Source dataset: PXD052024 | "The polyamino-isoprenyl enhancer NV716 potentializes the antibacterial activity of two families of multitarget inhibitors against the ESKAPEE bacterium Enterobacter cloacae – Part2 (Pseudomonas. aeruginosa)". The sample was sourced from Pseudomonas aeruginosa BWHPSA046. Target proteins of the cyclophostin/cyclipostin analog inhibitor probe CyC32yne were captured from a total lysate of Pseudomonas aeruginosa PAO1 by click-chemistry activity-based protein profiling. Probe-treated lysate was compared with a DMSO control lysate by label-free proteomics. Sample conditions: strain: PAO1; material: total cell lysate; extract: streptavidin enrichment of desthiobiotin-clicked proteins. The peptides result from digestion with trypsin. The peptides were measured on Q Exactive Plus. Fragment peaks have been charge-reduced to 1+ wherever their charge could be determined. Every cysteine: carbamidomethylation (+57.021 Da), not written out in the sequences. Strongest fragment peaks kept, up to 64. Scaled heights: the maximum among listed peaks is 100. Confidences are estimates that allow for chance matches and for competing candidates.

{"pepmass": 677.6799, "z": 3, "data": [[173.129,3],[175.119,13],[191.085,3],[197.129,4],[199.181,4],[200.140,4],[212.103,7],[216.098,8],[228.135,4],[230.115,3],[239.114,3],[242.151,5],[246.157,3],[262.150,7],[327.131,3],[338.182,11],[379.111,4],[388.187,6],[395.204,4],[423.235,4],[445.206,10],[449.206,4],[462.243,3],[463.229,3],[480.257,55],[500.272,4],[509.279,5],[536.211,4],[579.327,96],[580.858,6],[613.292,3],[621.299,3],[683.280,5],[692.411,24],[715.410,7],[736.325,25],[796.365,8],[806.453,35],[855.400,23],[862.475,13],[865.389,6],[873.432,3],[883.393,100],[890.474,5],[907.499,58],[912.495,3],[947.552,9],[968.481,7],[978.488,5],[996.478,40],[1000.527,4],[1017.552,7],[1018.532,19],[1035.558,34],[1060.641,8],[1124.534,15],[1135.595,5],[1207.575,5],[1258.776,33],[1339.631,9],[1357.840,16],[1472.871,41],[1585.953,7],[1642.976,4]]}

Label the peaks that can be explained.
175.12	y1+ +R
423.24	y3+ +TF
480.26	y4+ +G
579.33	y5+ +V
692.41	y6+ +I
806.45	y7+ +N
907.50	y8+ +T
1035.56	y9+ +Q
338.18	b3+ +SIH
395.20	b4+ +G
621.30	b6+ +PE
736.33	b7+ +D
883.39	b8+ +F
996.48	b9+ +I
1124.53	b10+ +Q
613.29	b11++ +T
1339.63	b12+ +N
462.24	y4-H2O+
463.23	y4-NH3+
890.47	y8-NH3+
1017.55	y9-H2O+
1018.53	y9-NH3+
509.28	y9-H2O++
865.39	b8-H2O+
1207.58	b11-H2O+
173.13	a2+
855.40	a8+
968.48	a9+
200.14	internal-NI-CO
212.10	internal-QT-H2O
216.10	internal-TN
228.14	internal-NI
230.12	internal-QT
242.15	internal-IQ

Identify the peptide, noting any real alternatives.
SIHGPEDFIQTNIVGTFR (0.99)

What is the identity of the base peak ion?
m/z 883.393, ion b8+, the first 8 residues (SIHGPEDF), charge 1+.

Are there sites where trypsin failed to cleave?
Missed sites: 0.

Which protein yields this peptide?
dTDP-glucose 4,6-dehydratase (rmlB, G3XCM4), residues 89 to 106 (other genes whose proteins hold it: 2).